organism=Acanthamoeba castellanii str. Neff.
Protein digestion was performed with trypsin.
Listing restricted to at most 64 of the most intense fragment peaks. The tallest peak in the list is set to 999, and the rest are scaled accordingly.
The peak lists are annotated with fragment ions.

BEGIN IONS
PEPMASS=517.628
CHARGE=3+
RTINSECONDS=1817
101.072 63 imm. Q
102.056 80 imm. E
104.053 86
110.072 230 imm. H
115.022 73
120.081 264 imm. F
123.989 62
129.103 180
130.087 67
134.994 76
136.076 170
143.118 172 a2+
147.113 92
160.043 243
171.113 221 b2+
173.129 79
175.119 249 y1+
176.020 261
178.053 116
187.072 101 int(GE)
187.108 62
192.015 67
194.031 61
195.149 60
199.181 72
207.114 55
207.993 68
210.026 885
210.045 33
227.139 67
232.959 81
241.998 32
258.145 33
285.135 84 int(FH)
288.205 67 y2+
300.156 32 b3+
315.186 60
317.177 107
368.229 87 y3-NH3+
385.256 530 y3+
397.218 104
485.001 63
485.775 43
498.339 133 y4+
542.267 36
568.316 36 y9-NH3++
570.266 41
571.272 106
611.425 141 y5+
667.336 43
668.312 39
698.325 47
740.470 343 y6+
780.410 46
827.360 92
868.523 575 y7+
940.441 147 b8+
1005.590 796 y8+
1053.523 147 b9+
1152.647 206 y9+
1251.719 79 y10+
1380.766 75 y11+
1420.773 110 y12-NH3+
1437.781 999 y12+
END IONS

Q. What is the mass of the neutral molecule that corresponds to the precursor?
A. That works out to 1549.862 Da: (m/z − 1.00728) × 3.

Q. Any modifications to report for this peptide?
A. None.

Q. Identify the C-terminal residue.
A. Arginine, symbol R.

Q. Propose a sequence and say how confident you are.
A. LGEVFHQELIPLR
Certainty: 0.99

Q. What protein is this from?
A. Splicing factor 3b subunit 3, putative (ACA1_038280, L8GLR0), residues 755 to 767.

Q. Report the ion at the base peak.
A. Peak at m/z 1437.781, assigned y12+: the last 12 residues (GEVFHQELIPLR), charge 1+.

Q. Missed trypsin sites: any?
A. None present.